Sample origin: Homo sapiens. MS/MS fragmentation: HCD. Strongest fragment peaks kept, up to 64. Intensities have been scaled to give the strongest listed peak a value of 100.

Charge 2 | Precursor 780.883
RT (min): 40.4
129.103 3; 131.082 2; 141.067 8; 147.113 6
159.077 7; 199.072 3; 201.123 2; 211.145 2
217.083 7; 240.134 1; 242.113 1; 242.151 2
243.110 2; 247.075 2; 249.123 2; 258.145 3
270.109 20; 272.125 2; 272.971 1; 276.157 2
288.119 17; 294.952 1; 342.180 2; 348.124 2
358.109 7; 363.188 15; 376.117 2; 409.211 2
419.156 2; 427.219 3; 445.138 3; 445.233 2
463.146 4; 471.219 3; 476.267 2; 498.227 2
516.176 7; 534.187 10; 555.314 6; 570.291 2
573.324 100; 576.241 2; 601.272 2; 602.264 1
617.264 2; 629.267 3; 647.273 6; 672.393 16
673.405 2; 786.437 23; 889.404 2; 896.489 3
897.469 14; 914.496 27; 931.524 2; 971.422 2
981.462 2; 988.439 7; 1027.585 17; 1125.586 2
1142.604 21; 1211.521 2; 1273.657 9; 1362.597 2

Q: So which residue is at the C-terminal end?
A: K = lysine.

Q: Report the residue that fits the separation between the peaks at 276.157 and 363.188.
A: The match is serine (S): gap 87.031, residue mass 87.032.

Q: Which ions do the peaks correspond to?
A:
* 129.103 = y1-H2O
* 131.082 = a2
* 141.067 = b2-H2O
* 147.113 = y1
* 159.077 = b2
* 199.072 = int(SE-H2O)
* 201.123 = int(LS)
* 211.145 = int(PL)
* 217.083 = int(SE)
* 242.151 = int(IQ)
* 243.110 = int(QN)
* 247.075 = int(MD)
* 258.145 = y2-H2O
* 270.109 = b3-H2O
* 276.157 = y2
* 288.119 = b3
* 342.180 = int(QNV)
* 348.124 = int(SEM)
* 358.109 = int(EMD-H2O)
* 363.188 = y3
* 376.117 = int(EMD)
* 419.156 = b4
* 427.219 = int(PLSE)
* 471.219 = int(DIQN)
* 476.267 = y4
* 516.176 = b5-H2O
* 534.187 = b5
* 555.314 = y5-H2O
* 573.324 = y5
* 629.267 = b6-H2O
* 647.273 = b6
* 672.393 = y6
* 786.437 = y7
* 896.489 = y8-H2O
* 897.469 = y8-NH3
* 914.496 = y8
* 971.422 = b9-NH3
* 988.439 = b9
* 1027.585 = y9
* 1125.586 = y10-NH3
* 1142.604 = y10
* 1273.657 = y11

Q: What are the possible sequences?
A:
- ASEMDIQNVPLSEK (99%)

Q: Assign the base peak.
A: m/z 573.324 corresponds to y5, i.e. the last 5 residues (PLSEK), charge 1+.

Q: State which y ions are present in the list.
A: y1, y2, y3, y4, y5, y6, y7, y8, y9, y10 and y11.

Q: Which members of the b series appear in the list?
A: b2, b3, b4, b5, b6 and b9.

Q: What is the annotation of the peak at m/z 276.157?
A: The peak at m/z 276.157 is y2: the last 2 residues (EK), charge 1+.